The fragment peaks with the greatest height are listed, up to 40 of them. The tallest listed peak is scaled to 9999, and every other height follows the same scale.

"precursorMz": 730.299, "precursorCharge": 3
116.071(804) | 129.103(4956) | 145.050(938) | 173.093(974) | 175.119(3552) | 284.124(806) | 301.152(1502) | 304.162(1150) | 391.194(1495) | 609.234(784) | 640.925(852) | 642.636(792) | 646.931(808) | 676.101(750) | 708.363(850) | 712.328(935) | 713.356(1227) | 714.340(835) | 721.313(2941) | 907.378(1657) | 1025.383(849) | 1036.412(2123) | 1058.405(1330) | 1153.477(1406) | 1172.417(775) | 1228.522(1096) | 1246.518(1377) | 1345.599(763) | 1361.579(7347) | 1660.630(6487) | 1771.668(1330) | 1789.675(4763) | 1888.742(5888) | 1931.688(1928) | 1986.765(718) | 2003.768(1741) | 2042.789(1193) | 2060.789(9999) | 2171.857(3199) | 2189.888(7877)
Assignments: y1 at 175.119 | b3-NH3 at 284.124 | b3 at 301.152 | y2 at 304.162 | y3 at 391.194 | y7 at 721.313 | y9 at 907.378 | y10 at 1036.412 | b11 at 1153.477 | y17-H2O at 1771.668 | y17 at 1789.675 | y18 at 1888.742 | y19 at 2003.768 | y20-H2O at 2042.789 | y20 at 2060.789
Possible identities: {"KGDVEGSQSQDEGEGSGESER + a sodium ion in place of a proton (+21.982 Da) (site open)": "very likely, 90%"}
Protein match: Structural maintenance of chromosomes protein 3 (SMC3, Q9UQE7) | Protein's organism: Homo sapiens | Neutral mass: 2187.875 Da

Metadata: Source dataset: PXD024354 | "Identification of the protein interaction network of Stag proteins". The origin of the sample is Homo sapiens. Experimental condition: strain: HCT116 RAD21-mAID-mClover OsTIR1; material: chromatin-bound protein immunoprecipitate. Protease used: trypsin. Acquisition was done on Q Exactive. The peak lists were processed by MaxQuant, which moves fragments of known charge to their 1+ m/z.